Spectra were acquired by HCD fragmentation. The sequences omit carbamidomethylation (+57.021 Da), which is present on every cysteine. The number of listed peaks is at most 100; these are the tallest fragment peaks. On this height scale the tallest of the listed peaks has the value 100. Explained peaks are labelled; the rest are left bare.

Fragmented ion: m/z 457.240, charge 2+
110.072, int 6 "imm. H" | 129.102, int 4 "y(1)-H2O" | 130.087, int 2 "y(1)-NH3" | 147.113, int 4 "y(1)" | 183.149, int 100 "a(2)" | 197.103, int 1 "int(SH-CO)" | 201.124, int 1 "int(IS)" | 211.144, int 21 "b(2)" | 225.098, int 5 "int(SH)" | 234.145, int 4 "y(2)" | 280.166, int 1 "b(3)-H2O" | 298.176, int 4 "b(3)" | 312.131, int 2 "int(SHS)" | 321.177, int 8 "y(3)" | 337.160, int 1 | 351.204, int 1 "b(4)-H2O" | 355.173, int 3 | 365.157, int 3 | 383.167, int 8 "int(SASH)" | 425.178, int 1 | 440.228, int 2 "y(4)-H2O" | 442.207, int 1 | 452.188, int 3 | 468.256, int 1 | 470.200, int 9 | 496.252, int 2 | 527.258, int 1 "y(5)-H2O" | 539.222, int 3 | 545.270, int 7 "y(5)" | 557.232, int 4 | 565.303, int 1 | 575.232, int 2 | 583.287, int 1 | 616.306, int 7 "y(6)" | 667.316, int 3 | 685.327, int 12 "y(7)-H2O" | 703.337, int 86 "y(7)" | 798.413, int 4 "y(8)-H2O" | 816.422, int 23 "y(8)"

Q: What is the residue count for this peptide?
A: A total of 9 residues.

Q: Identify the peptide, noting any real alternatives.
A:
* PISASHSSK	very high, 99%

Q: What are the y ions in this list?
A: y1, y2, y3, y5, y6, y7 and y8.

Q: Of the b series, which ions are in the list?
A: b2 and b3.